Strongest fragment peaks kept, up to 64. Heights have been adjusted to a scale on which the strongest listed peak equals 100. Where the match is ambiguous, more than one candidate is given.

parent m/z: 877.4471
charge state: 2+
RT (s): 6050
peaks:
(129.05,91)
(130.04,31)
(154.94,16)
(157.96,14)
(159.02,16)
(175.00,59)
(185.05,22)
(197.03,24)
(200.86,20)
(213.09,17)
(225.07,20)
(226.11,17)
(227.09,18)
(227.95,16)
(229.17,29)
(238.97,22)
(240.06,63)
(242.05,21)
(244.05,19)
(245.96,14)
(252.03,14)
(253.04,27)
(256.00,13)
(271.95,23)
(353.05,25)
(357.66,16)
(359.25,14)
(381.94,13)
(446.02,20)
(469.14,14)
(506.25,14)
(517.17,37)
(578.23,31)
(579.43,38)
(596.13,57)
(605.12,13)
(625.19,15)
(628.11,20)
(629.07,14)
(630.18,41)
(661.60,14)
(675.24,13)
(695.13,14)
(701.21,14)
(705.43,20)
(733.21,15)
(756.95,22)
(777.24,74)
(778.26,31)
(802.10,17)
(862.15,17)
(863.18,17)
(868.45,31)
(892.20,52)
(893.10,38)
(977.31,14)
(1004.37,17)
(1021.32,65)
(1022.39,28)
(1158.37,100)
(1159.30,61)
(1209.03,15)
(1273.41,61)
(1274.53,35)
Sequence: (-17.03)-QLQKDHEDFLASLAR (99%)
Mods: cyclisation to pyroglutamate on the N-terminus | Monoisotopic mass: 1752.8795 Da | Error: +0.1 ppm | Bond coverage: 12 of 14 | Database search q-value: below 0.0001 | Protein match: Spectrin alpha chain, erythrocytic 1 (SPTA1, P02549)
Matched peaks:
y(10) 1158.37
y(7) 777.24
y(9) 1021.32
y(11) 1273.41
y(10) isotope 1159.30
y(1) 175.00
b(5) 596.13
y(8) 892.20
y(6) 630.18
y(8) isotope 893.10
y(5) 517.17
y(11) isotope 1274.53
precursor-H2O²⁺ 868.45
y(7) isotope 778.26
y(9) isotope 1022.39
b(3) 353.05
a(2) 197.03
b(2) 225.07
y(4) 446.02
b(7) 862.15
b(6) 733.21
y(2) 245.96
y(1)-NH3 157.96
y(12)²⁺ 701.21
b(8) 977.31

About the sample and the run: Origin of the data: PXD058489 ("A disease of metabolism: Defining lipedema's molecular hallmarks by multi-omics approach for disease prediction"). The sample comes from Homo sapiens. Sample conditions: run type: fraction series; material: subcutaneous adipose tissue; fraction: gel slice 1. Proteins were digested with trypsin. The instrument in this experiment was Orbitrap Fusion Lumos. Fragment m/z values are accurate only to about 0.5.